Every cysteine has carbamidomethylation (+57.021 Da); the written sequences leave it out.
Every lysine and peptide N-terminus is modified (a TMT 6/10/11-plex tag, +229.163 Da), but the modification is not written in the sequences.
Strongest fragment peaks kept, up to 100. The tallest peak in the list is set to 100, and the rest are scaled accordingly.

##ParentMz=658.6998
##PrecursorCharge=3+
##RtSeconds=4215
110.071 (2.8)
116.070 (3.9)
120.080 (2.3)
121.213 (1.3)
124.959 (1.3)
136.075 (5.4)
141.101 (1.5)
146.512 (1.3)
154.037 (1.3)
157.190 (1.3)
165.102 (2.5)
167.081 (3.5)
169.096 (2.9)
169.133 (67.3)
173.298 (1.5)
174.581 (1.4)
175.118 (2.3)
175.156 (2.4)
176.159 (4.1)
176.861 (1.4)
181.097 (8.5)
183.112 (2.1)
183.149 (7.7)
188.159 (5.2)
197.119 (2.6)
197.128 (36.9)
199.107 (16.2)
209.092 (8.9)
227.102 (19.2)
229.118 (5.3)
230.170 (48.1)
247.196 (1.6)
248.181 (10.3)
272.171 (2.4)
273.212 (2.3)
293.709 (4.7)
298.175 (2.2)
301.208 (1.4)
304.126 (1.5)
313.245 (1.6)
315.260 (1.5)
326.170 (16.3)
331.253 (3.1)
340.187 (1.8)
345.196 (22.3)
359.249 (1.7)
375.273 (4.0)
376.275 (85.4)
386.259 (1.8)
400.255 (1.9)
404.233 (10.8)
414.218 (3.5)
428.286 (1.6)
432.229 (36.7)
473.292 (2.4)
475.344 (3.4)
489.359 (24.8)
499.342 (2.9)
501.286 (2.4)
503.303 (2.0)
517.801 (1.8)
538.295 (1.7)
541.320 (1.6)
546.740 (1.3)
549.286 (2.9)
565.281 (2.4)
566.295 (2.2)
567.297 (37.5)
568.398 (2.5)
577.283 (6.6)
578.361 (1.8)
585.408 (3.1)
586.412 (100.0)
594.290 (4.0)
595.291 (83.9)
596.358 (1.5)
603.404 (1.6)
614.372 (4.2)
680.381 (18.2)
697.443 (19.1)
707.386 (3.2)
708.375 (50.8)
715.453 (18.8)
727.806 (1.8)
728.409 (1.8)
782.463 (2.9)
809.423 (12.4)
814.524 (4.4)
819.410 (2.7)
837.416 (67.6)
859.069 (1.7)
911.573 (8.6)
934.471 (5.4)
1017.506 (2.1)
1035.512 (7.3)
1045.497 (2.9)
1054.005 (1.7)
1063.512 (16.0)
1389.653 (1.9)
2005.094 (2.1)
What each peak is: {"Y immonium": 136.075, "internal PV-CO": 169.133, "internal PV": 197.128, "internal EP-CO": 199.107, "internal EP-H2O": 209.092, "internal EP": 227.102, "internal VE": 229.118, "cleaved tag": 230.170, "y3++": 293.709, "internal EPV": 326.170, "internal IEP": 340.187, "b1": 345.196, "y1-NH3": 359.249, "y1": 376.275, "a2": 404.233, "b2-H2O": 414.218, "b2": 432.229, "y2": 489.359, "a3": 567.297, "y3-H2O": 568.398, "b3-H2O": 577.283, "y3": 586.412, "b3": 595.291, "a4": 680.381, "y4-H2O": 697.443, "b4": 708.375, "y4": 715.453, "a5": 809.423, "y5": 814.524, "b5-H2O": 819.410, "b5": 837.416, "y6": 911.573, "b6": 934.471, "a7": 1035.512, "b7-H2O": 1045.497, "b7": 1063.512}
Proposed sequence: DSYIEPEPVEPLK (almost certain)
Formula: C85[13C]8H146N16[15N]2O28
Calculated mass: 1973.0763 Da
Intensity explained: 84%
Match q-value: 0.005
From protein: Oxysterol-binding protein-related protein 8 (OSBPL8, Q9BZF1)
Measured neutral mass: 1973.078 Da
Residues whose order the peaks leave open: none

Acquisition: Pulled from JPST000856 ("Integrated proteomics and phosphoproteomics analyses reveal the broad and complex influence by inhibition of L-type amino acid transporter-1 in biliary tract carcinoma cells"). Sample source (organism): Homo sapiens. Sample details: strain: KKU-213; material: biliary tract cancer cells; extract: IMAC phosphopeptide enrichment. Cleavage enzyme: trypsin. Spectra from Q Exactive.